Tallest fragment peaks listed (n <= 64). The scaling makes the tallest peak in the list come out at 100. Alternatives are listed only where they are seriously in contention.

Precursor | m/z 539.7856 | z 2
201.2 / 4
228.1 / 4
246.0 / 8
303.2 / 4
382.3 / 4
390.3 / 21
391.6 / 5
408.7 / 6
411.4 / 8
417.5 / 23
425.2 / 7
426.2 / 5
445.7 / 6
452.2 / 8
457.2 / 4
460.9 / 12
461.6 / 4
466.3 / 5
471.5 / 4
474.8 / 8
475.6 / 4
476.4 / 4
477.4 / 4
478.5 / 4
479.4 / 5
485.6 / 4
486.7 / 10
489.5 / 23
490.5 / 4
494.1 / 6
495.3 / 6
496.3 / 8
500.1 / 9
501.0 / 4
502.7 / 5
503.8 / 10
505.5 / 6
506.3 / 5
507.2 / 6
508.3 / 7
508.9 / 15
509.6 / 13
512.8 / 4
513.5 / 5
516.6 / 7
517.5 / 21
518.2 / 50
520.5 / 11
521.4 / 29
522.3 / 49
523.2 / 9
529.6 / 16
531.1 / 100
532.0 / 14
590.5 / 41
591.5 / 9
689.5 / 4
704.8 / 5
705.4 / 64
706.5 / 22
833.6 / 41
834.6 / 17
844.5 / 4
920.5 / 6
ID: (cam)-TSKDTVSQR
Match confidence: moderate
Could also be: none
Measured neutral mass: 1077.557 Da
Peak identities: p-H2O(2+) at 531.1, y6 at 705.4, y7 at 833.6, y5 at 590.5, y4 or b4 at 489.5, y7(2+) at 417.5, y6+i at 706.5, y3 at 390.3, y7+i at 834.6, y8(2+) at 460.9, y5+i at 591.5, y2 at 303.2, b6 at 689.5, b2-H2O at 228.1

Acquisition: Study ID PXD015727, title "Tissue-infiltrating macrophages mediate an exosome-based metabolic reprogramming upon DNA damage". The biological material was derived from Mus musculus. The sample: run type: fraction series; material: bone marrow-derived macrophage conditioned medium; medium: serum-free medium; time: 24 hours culture; extract: SDS-PAGE gel slices, in-gel trypsin digest. Proteins were proteolysed with trypsin. Data were collected on LTQ Orbitrap. Expect fragment mass errors of up to 0.5 m/z.